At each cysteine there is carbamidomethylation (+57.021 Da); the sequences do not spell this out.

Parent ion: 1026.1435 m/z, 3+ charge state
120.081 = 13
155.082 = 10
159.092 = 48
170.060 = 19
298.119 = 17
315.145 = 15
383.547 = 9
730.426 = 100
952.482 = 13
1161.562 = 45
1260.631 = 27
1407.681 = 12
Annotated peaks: 730.43 (y6), 1161.56 (y10), 1260.63 (y11), 1407.68 (y12), 315.15 (b2), 298.12 (b2-NH3), 120.08 (imm F), 159.09 (imm W)
Likeliest peptide: WQSDVEDPHTFVDLFVSNDDPTLLMR
Probability: 60%

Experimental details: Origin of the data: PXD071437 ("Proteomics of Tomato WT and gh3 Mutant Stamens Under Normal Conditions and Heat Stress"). The sample originates from Solanum lycopersicum. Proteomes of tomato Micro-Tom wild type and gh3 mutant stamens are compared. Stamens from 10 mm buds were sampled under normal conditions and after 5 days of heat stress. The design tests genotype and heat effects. The sample: strain: Micro-Tom; material: stamens from 10 mm floral buds. Protease for the digest: trypsin. Data were collected on Q Exactive.